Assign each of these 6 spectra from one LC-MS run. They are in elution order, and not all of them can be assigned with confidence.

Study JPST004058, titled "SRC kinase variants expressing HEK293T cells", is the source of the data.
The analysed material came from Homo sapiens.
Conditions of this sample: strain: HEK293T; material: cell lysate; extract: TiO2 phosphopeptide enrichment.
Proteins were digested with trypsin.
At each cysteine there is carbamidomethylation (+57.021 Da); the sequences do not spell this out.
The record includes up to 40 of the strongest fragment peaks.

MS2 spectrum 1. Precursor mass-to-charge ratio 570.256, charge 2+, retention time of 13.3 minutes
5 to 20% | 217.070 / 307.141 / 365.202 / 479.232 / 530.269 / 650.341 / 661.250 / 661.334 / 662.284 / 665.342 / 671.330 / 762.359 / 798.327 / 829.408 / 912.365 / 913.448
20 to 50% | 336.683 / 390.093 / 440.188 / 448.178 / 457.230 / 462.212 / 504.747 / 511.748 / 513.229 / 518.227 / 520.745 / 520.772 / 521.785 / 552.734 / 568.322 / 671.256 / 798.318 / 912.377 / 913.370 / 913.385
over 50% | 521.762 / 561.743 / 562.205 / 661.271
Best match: NLNHVSY[Phospho]GR
Reliability: confident
Lower-ranked matches: none
PTMs: phosphorylation on Y7 | Calculated monoisotopic mass: 1138.4921 Da
Annotation: 448.178 (y7-NH3++) | 462.212 (b4-NH3+) | 479.232 (b4+) | 513.229 (y8++) | 561.743 (p-NH3++) | 562.205 (y4+) | 661.271 (y5+) | 665.342 (b6+) | 798.327 (y6+) | 912.377 (y7+) | 913.385 (y7+ 13C)

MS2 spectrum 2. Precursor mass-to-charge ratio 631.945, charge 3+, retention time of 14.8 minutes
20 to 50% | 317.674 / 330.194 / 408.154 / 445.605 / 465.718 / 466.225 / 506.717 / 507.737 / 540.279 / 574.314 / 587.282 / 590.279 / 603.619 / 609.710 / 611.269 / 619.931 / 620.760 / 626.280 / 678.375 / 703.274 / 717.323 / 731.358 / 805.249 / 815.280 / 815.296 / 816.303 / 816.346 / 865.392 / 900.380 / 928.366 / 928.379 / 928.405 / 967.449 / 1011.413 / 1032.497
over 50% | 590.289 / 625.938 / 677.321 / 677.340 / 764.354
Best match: RTTSS[Phospho]SDLTTSSSSSGPR
Reliability: doubtful
Lower-ranked matches: RTTS[Phospho]SSDLTTSSSSSGPR (doubtful); RTTSSS[Phospho]DLTTSSSSSGPR (doubtful); RTT[Phospho]SSSDLTTSSSSSGPR (doubtful)
The site of the modification is ambiguous.
Annotation for the first candidate: 408.154 (b7++) | 466.225 (b9-H3PO4++) | 540.279 (y11++) | 590.289 (y6+) | 625.938 (p-H2O+++) | 626.280 (p-NH3+++) | 677.321 (y7+) | 717.323 (b7-H3PO4+) | 764.354 (y8+) | 815.296 (b7+) | 865.392 (y9+) | 900.380 (a8+) | 928.379 (b8+) | 1011.413 (b9-H2O+) | 1032.497 (b10-H3PO4+)

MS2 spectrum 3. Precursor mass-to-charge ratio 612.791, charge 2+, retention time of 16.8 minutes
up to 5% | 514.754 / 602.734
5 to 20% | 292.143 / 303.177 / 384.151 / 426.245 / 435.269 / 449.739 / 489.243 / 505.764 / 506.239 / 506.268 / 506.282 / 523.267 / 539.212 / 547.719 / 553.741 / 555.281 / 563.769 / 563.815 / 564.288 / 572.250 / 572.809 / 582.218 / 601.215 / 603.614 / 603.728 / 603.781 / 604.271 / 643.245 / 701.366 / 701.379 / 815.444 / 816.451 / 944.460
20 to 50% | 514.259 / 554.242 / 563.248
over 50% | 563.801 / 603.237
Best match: RSS[Phospho]LPVSNER
Reliability: doubtful
Lower-ranked matches: RS[Phospho]SLPVSNER (doubtful)
The site of the modification is ambiguous.
Annotation for the first candidate: 426.245 (b4-H3PO4+) | 563.801 (p-H3PO4++) | 603.781 (p-H2O++) | 604.271 (p-NH3++) | 701.366 (y6+)

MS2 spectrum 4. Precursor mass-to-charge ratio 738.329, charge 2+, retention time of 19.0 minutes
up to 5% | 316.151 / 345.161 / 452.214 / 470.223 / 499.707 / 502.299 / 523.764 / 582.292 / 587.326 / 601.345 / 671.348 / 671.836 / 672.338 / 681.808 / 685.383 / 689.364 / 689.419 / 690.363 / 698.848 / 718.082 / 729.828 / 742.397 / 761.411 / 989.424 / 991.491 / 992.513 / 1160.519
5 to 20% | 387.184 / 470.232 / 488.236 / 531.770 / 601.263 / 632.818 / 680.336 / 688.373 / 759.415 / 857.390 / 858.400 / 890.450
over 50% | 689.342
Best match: [Acetyl]-ATTATMATSGS[Phospho]ARK
Reliability: tentative
Lower-ranked matches: [Acetyl]-ATTATMATS[Phospho]GSARK (tentative)
The site of the modification is ambiguous.
Protein's organism: Homo sapiens
Annotation for the first candidate: 316.151 (b3+) | 387.184 (b4+) | 470.223 (b5-H2O+) | 488.236 (b5+) | 531.770 (y11-H3PO4++) | 582.292 (y12-H3PO4++) | 587.326 (y6-H3PO4+) | 601.263 (b6-H2O+) | 632.818 (y13-H3PO4++) | 681.808 (y13++) | 688.373 (y7-H3PO4+) | 689.342 (p-H3PO4++) | 759.415 (y8-H3PO4+) | 857.390 (y8+) | 890.450 (y9-H3PO4+) | 991.491 (y10-H3PO4+) | 1160.519 (y11+)

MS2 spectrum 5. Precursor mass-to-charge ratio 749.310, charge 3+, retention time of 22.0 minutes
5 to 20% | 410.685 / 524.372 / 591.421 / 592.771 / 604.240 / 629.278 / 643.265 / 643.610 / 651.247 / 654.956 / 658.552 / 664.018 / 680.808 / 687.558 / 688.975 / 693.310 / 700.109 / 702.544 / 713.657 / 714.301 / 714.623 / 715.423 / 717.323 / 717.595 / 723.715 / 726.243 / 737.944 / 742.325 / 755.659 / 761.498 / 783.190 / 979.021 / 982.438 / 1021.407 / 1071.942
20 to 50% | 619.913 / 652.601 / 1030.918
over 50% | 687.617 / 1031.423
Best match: GQPAS[Phospho]PSAHMVSHSHS[Phospho]PSVVS
Reliability: doubtful
Lower-ranked matches: GQPASPS[Phospho]AHMVSHSHS[Phospho]PSVVS (doubtful); GQPASPSAHMVS[Phospho]HSHS[Phospho]PSVVS (doubtful)
The site of the modification is ambiguous.
Annotation for the first candidate: 687.617 (y19+++) | 1021.407 (b19++) | 1030.918 (y19++) | 1031.423 (y19++ 13C)

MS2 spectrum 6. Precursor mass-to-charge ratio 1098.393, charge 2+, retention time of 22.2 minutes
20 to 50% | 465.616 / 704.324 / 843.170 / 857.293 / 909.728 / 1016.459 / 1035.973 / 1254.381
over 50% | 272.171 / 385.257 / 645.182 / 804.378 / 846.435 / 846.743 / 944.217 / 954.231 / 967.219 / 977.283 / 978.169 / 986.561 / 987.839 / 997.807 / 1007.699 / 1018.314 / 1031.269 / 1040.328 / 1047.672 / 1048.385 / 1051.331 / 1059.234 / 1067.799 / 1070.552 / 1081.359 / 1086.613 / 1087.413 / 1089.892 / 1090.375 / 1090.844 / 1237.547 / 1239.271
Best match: EEECDS[Phospho]EGDGYGSDSNIPR
Reliability: tentative
Lower-ranked matches: none
Annotation: 272.171 (y2+) | 385.257 (y3+) | 645.182 (b5-H2O+) | 1089.892 (p-NH3++) | 1237.547 (y12+)